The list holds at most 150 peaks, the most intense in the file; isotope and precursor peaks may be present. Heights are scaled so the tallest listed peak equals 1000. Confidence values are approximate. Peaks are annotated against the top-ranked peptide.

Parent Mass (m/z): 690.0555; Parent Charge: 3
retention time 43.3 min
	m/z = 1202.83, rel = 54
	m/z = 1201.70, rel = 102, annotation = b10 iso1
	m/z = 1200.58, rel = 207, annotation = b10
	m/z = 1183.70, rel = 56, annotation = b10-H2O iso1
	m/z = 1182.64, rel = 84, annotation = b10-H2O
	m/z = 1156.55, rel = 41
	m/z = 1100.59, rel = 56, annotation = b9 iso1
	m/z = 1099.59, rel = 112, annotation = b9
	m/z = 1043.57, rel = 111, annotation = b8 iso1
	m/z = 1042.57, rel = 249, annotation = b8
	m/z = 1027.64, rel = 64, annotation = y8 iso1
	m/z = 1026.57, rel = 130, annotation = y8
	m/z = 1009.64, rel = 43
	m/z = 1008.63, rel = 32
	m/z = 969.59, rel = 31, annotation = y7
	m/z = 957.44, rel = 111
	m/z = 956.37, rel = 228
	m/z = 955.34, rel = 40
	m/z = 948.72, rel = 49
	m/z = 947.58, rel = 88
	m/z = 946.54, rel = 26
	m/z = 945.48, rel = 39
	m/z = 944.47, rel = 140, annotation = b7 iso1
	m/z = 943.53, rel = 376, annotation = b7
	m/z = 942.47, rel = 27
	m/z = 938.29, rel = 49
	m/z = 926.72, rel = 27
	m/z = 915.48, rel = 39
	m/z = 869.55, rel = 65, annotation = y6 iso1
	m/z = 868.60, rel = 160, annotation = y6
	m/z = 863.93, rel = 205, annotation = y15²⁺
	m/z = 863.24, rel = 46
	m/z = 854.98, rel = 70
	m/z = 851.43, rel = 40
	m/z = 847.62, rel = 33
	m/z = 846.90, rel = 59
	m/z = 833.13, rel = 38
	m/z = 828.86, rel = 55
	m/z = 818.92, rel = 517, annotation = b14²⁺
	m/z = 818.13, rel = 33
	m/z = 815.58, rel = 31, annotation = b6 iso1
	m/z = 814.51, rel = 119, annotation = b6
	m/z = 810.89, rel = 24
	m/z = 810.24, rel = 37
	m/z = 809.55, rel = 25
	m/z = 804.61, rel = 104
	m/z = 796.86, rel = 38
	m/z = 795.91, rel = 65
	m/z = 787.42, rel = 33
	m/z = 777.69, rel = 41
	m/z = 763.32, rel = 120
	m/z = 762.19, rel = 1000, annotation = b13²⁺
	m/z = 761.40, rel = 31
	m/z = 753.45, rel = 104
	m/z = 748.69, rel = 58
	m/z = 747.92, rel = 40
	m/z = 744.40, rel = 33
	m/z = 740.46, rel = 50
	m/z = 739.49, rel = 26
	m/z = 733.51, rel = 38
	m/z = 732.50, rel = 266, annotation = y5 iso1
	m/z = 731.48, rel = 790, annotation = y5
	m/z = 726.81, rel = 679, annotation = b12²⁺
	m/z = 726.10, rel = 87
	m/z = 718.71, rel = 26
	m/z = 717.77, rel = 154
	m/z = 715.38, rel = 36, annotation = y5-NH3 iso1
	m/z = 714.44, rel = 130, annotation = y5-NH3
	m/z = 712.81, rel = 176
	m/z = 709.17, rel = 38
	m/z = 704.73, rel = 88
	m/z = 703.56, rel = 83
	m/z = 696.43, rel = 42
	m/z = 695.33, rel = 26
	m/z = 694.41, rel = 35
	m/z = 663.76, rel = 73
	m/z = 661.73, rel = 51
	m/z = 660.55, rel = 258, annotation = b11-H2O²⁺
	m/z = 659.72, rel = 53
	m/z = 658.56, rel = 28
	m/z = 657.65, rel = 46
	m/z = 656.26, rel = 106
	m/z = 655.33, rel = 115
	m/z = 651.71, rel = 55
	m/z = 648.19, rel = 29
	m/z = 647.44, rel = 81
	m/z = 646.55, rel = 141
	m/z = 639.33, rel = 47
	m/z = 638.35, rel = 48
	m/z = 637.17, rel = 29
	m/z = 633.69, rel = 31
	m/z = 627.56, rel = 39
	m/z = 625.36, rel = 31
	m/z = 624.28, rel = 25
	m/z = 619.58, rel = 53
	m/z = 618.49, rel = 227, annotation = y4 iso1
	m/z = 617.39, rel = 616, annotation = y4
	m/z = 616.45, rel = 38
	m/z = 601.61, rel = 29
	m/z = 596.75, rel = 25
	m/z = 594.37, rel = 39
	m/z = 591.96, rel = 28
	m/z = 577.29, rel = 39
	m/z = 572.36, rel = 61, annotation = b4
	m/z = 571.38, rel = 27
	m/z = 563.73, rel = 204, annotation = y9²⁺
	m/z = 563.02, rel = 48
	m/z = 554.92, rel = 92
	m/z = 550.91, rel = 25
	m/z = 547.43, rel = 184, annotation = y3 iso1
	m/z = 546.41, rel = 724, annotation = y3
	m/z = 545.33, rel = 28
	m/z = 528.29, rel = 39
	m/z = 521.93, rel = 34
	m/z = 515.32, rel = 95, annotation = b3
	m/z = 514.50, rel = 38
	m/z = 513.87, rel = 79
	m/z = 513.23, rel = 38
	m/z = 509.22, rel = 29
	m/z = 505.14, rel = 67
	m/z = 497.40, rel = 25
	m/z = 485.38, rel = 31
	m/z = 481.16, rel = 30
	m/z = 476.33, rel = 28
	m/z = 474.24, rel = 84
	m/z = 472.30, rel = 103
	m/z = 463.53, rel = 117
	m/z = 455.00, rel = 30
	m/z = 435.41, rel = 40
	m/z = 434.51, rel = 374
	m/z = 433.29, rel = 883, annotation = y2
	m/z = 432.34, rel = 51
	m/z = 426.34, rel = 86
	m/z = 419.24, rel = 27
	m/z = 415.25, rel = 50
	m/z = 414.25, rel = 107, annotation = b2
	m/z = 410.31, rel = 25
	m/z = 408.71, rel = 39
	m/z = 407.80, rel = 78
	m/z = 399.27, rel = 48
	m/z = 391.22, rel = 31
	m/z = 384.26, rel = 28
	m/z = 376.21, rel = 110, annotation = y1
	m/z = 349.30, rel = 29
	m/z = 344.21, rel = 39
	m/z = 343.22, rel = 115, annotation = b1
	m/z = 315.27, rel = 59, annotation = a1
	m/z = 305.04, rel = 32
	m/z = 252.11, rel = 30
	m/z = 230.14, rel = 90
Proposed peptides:
- (+229.16)-IATGNQEVGTHNAIGK(+229.16) | almost certain, 99%
Modifications: a TMT 6/10/11-plex tag on the N-terminus and a TMT 6/10/11-plex tag on K16
Molecular formula: C83[13C]8H152N24[15N]2O28
Calculated mass: 2067.1478 Da
Mass error: -1.5 ppm
Intensity explained: 60%
Backbone bonds with an ion: 14 of 15
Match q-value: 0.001
Protein: Clathrin heavy chain (PECAL_2P25400, A0A8J2SD23)
Organism: Pelagomonas calceolata
Precursor neutral mass: 2067.145 Da
Residues the ladder does not order: N5-Q6

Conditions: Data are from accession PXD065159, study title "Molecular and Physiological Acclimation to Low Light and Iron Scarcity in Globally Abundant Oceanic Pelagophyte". This sample is of Pelagomonas calceolata origin. The sample: strain: CCMP1756; material: cells; medium: Aquil synthetic seawater; mixed conditions: iron replete, deplete and resupply at high and low light, day and night, plus pooled reference; fraction: 10. Protease for the digest: trypsin. These are CID spectra acquired on LTQ Orbitrap Velos. Fragments were measured at unit resolution, so match them within 0.5 m/z.